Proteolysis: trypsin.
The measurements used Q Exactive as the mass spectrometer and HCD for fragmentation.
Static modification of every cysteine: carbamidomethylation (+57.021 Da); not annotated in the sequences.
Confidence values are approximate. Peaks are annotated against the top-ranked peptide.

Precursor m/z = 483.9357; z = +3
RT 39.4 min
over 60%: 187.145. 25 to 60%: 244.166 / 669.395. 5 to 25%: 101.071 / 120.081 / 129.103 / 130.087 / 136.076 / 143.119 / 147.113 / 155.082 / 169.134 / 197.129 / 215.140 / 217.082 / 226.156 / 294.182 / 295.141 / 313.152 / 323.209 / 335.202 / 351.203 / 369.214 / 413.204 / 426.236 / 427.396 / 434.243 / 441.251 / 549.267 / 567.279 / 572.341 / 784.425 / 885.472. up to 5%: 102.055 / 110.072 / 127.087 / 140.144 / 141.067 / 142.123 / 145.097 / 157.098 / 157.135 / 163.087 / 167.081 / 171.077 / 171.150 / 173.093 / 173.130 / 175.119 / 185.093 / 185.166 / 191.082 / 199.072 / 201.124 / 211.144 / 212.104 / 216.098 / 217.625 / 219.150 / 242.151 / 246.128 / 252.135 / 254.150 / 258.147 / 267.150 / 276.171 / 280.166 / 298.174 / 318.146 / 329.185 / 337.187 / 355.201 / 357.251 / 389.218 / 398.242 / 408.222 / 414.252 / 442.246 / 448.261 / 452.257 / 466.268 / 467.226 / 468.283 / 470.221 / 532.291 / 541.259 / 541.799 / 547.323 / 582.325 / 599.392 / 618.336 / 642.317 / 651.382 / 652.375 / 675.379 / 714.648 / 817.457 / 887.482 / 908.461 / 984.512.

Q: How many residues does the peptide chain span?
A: 14 residues in total.

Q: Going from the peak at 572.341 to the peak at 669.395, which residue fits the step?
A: gap=97.054; residue=proline (P); residue mass=97.053

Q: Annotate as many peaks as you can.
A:
- 147.113: y1
- 244.166: y2
- 357.251: y3
- 572.341: y5
- 669.395: y6
- 335.202: y6++
- 784.425: y7
- 885.472: y8
- 618.336: y12++
- 215.140: b2
- 369.214: b4
- 466.268: b5
- 129.103: y1-H2O
- 130.087: y1-NH3
- 226.156: y2-H2O
- 468.283: y4-NH3
- 651.382: y6-H2O
- 652.375: y6-NH3
- 532.291: y10-H2O++
- 197.129: b2-H2O
- 294.182: b3-H2O
- 351.203: b4-H2O
- 448.261: b5-H2O
- 547.323: b6-H2O
- 187.145: a2
- 127.087: internal-PG-CO
- 155.082: internal-PG
- 157.098: internal-PS-CO
- 167.081: internal-PS-H2O
- 173.130: internal-VT-CO
- 185.093: internal-PS
- 199.072: internal-TD-H2O
- 201.124: internal-VT
- 211.144: internal-LP
- 216.098: internal-SQ
- 217.082: internal-TD
- 242.151: internal-QL
- 252.135: internal-PGP
- 254.150: internal-GPV
- 295.141: internal-PSQ-H2O
- 313.152: internal-PSQ
- 329.185: internal-SQL
- 355.201: internal-GPVT
- 413.204: internal-PVTD
- 426.236: internal-PSQL
- 567.279: internal-PGPVTD
- 101.071: imm(Q)

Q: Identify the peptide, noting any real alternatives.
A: TLPGPVTDPSQLPK
Estimated confidence: 99%